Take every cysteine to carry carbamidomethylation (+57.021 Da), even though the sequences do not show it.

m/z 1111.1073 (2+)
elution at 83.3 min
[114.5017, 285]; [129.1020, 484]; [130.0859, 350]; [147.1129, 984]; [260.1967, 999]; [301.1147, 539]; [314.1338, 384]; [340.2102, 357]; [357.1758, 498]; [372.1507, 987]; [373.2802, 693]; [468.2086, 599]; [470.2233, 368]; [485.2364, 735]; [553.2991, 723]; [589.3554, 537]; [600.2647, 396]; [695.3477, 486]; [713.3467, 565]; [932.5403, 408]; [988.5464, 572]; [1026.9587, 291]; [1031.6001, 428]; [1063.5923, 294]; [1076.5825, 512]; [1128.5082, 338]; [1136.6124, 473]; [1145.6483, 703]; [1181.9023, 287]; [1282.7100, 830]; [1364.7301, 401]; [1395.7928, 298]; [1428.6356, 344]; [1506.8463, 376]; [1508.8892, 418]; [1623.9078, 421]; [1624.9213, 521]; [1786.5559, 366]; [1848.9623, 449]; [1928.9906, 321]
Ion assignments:
- 147.1129: y_1 +K
- 260.1967: y_2 +L
- 373.2802: y_3 +L
- 589.3554: y_5 +TD
- 932.5403: y_8 +TEL
- 1031.6001: y_9 +V
- 1145.6483: y_10 +N
- 1282.7100: y_11 +H
- 1395.7928: y_12 +L
- 1508.8892: y_13 +L
- 1623.9078: y_14 +D
- 357.1758: b_3 +IDQ
- 485.2364: b_5 +GA
- 713.3467: b_7 +ID
- 1076.5825: b_10 +LLH
- 1848.9623: b_17
- 129.1020: y_1-H2O
- 130.0859: y_1-NH3
- 988.5464: y_18-NH3²⁺
- 468.2086: b_5-NH3
- 695.3477: b_7-H2O
- 301.1147: internal DQG
- 372.1507: internal DQGA
- 1624.9213: y_14 M+1
Suggested sequence: IDQGAIDLLHNVTELTDLLK (very strong)
Elemental formula: C98H165N25O33; Calculated mass: 2220.2002 Da; Precursor mass error: -0.1 ppm; Matched intensity: 70%; Source protein: Guanylate-binding protein 5 (GBP5, Q96PP8); Location: 134-153; Protein's organism: Homo sapiens; Neutral mass: 2220.200 Da

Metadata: Organism of origin: Homo sapiens. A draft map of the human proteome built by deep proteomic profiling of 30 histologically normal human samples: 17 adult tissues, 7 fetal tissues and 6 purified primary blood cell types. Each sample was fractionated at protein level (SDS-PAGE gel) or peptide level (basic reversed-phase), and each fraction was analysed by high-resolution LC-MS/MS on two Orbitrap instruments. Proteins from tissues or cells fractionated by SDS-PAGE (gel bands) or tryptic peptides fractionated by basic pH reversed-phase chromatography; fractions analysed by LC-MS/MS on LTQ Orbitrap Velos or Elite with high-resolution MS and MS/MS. Experimental condition: clinical group: histologically normal; time: adult; material: CD8+ T cells; extract: SDS-PAGE gel protein fractionation; method: gel fractionation, LTQ Orbitrap Elite; fraction: 12. Proteins were cut into peptides with trypsin. The technique used to fragment the peptides was HCD.